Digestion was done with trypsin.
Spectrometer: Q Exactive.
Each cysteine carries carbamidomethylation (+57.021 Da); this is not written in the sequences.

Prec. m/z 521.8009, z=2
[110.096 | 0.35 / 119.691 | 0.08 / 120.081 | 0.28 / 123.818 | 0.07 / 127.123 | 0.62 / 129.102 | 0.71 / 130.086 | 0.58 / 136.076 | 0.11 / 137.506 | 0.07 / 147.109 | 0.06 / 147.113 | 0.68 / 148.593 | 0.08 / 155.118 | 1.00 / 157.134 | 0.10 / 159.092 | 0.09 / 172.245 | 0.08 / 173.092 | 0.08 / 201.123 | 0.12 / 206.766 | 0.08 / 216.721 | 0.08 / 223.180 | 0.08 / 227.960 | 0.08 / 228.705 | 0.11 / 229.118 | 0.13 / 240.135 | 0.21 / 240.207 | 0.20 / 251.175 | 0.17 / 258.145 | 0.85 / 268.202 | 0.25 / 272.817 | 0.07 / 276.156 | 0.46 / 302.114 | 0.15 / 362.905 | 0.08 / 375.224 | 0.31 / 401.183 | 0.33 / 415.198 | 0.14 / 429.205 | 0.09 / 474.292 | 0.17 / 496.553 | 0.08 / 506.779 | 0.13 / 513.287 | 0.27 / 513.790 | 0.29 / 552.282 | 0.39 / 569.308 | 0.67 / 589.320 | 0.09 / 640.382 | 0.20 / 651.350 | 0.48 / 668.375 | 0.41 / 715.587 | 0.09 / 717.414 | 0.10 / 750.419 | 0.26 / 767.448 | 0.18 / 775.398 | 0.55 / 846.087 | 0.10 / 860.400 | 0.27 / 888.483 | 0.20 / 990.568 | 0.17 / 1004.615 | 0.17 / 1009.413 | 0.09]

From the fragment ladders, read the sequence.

Precursor record: m/z 521.8009 | charge 2+ | neutral mass 1041.587 Da.

y ladder (C-terminus first), start = water + proton (19.018):
y1 147.113: +128.095 = K
y2 276.156: +129.043 = E
y3 375.224: +99.068 = V
y4 474.292: +99.068 = V
y5 589.320: +115.028 = D
y6 775.398: +186.078 = W
y7 888.483: +113.085 = L/I
Step from the final y ion to the whole peptide (MH+): 154.11 = K with the terminal +26.02

b ladder as read from the N-terminus, with a proton (1.007) as the base:
b1 155.118: +154.111 = K with the terminal +26.02
b2 268.202: +113.084 = L/I
b4 569.308: +301.106 = perhaps D + W (order unknown)
b5 668.375: +99.067 = V
b6 767.448: +99.073 = V
(MH+ - H2O) less the final b ion: 257.14 = perhaps A + W, or E + K, or R + T (order unknown)

The peptide that matches is (+26.02)-KIWDVVEK, with a calculated mass of 1041.586 Da. The masses do not tell L from I, so that choice is not read from the ladders.

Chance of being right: 0.90
Assigned peaks: a1 at 127.12; y1-H2O at 129.10; y1-NH3 at 130.09; y1 at 147.11; b1 at 155.12; Imm-W at 159.09; int(VE-CO) at 201.12; int(VE) at 229.12; a2 at 240.21; b2-NH3 at 251.18; y2-H2O at 258.15; b2 at 268.20; y2 at 276.16; int(WD) at 302.11; y3 at 375.22; int(WDV) at 401.18; int(IWD) at 415.20; y4 at 474.29; p-NH3++ at 513.29; p-NH3++ isotope at 513.79; b4-NH3 at 552.28; b4 at 569.31; y5 at 589.32; a5 at 640.38; b5-NH3 at 651.35; b5 at 668.38; b6-NH3 at 750.42; b6 at 767.45; y6 at 775.40; y7 at 888.48